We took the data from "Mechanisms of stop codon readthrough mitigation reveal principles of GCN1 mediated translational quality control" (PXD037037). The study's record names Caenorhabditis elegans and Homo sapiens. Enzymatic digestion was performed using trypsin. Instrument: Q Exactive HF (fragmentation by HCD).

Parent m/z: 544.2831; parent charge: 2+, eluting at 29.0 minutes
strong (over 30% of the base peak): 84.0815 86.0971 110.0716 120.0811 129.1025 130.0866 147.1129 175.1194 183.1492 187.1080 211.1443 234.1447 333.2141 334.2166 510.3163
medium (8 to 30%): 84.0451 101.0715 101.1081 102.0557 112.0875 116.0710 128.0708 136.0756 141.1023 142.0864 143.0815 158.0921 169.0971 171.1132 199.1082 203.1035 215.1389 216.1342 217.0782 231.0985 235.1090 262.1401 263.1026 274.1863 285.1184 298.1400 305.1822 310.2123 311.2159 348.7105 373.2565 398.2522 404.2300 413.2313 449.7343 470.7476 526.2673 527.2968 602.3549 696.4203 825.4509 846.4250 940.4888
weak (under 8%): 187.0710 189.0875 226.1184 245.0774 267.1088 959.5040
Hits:
- FDEK(cm)HVVR: 75%
Precursor neutral mass: 1086.552 Da
Labelled peaks: 175.12: y1; 274.19: y2; 373.26: y3; 510.32: y4; 696.42: y5; 348.71: y5^2+; 825.45: y6; 413.23: y6^2+; 940.49: y7; 470.75: y7^2+; 263.10: b2; 158.09: y1-17; 404.23: y6-18^2+; 235.11: a2; 84.05: imm. E-18; 102.06: imm. E; 110.07: imm. H; 112.09: imm. R-17; 120.08: imm. F